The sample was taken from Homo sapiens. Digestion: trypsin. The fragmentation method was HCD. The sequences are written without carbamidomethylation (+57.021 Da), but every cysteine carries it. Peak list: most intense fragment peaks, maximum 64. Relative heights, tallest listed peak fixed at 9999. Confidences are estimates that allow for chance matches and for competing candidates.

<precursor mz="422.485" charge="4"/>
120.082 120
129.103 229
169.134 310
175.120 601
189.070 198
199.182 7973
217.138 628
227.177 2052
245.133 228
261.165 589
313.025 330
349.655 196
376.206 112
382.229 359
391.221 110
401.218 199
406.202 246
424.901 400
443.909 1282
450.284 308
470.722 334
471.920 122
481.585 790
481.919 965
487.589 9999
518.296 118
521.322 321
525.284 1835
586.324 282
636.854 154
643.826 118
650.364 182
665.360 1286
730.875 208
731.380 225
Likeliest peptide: LIMGTHRDLEAFKR (0.99)
Modifications: none
Calculated mass: 1685.9035 Da
Share of listed intensity explained: 88%
Protein: Break repair meiotic recombinase recruitment factor 1 (BRME1, Q0VDD7)
Protein positions: 621-634
Organism: Homo sapiens
Neutral mass: 1685.911 Da
Explained peaks:
mz,ion
120.082,imm. F
175.120,y1
189.070,internal MG
199.182,a2
217.138,internal IM-CO
227.177,b2
245.133,internal IM
261.165,y4++
382.229,y6++
391.221,y9+++
424.901,y10+++
443.909,y11+++
450.284,y3
487.589,y12+++
521.322,y4
525.284,y13+++
586.324,y9++
636.854,y10++
650.364,y5
665.360,y11++
730.875,y12++
731.380,y12++ 13C